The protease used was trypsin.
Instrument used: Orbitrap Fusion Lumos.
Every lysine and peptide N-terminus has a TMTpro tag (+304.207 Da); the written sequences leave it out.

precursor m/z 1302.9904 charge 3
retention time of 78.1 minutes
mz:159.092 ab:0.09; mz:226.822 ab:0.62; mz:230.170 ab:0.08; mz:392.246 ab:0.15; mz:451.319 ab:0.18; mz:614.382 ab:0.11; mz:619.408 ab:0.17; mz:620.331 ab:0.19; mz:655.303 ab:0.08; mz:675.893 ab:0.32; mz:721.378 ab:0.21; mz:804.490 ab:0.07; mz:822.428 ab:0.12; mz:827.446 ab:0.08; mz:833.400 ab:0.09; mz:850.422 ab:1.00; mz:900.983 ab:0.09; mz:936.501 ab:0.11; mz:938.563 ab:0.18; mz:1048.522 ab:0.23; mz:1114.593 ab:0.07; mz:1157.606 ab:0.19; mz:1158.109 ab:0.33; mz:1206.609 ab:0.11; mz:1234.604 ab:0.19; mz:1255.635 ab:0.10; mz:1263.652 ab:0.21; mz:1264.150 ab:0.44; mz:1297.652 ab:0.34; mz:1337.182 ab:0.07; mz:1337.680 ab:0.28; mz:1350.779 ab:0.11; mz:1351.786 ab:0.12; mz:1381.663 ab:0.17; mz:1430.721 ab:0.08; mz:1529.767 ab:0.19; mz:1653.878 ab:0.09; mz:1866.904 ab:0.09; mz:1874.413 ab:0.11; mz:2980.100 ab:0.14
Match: SNNTEPTWFPDSQNLAFTSDQAGRPQVYK
Posterior probability: 0.99
Alternatives: none close
Calculated mass: 3905.9470 Da
Share of listed intensity explained: 69%
Bond coverage: 15 of 28
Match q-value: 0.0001
Neutral mass: 3905.949 Da
Order not shown by the fragments: P6-T7, P10-D11, S12-L15, T18-D20, Q21-R24, P25-V27
Fragment assignments: immonium W at 159.092 | b1 at 392.246 | y1 at 451.319 | y2 at 614.382 | b3 at 620.331 | int. PDSQNL at 655.303 | y9++ at 675.893 | b4 at 721.378 | a5 at 822.428 | y12++ at 827.446 | b5-NH3 at 833.400 | b5 at 850.422 | y13++ at 900.983 | y14++ at 936.501 | y5 at 938.563 | b7 at 1048.522 | y18++ at 1157.606 | y18++ 13C at 1158.109 | y19-NH3++ at 1206.609 | b8 at 1234.604 | y20++ at 1263.652 | y20++ 13C at 1264.150 | y21++ at 1337.182 | y9 at 1350.779 | y9 13C at 1351.786 | b9 at 1381.663 | y12 at 1653.878